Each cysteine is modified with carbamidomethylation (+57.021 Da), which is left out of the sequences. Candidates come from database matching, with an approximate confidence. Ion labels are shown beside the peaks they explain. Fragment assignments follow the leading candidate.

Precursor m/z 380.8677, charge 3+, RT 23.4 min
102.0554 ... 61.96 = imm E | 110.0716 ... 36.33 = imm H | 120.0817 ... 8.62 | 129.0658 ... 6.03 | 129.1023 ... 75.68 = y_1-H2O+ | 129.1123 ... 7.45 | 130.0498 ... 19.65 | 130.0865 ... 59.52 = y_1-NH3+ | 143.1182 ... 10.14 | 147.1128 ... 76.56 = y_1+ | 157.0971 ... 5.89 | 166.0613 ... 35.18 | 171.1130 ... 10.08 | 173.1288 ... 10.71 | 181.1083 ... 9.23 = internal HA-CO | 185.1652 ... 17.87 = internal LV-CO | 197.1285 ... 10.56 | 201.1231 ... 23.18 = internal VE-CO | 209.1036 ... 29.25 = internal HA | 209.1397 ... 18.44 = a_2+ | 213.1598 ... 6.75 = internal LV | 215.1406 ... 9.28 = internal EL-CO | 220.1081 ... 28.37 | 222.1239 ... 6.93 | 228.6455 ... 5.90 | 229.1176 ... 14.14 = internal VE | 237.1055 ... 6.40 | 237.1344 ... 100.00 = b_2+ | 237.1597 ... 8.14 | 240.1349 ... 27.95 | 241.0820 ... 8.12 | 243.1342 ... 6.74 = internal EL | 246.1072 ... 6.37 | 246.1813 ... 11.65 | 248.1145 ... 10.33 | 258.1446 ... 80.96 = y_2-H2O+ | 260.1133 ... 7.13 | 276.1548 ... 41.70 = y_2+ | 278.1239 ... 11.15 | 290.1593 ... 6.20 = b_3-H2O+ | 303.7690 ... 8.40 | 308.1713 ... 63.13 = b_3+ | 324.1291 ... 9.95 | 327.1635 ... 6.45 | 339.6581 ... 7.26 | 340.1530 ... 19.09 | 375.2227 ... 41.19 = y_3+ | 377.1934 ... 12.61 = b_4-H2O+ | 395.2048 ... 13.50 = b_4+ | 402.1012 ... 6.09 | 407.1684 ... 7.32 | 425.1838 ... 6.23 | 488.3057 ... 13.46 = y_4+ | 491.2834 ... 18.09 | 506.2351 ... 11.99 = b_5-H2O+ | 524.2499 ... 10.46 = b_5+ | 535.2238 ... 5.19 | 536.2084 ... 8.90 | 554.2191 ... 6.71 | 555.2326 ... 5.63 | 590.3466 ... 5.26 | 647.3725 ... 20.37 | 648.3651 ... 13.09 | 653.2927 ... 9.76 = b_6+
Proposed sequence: VHASEELVEK, very high, 99%
Molecular formula: C49H81N13O18
Theoretical neutral mass: 1139.5823 Da
Precursor error: -0.9 ppm
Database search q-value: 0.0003
From protein: General odorant-binding protein 99b (Obp99b, Q9VAI6)
Residues: 44-53
Taxon: Drosophila melanogaster
Measured neutral mass: 1139.581 Da
Stretches of unproven order: V1-H2

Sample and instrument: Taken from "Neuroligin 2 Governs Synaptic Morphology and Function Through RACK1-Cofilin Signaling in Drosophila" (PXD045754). The analysed material came from Drosophila melanogaster. Sample details: extract: affinity pull-down. Digestion of the proteins employed trypsin. Acquired on Q Exactive with HCD.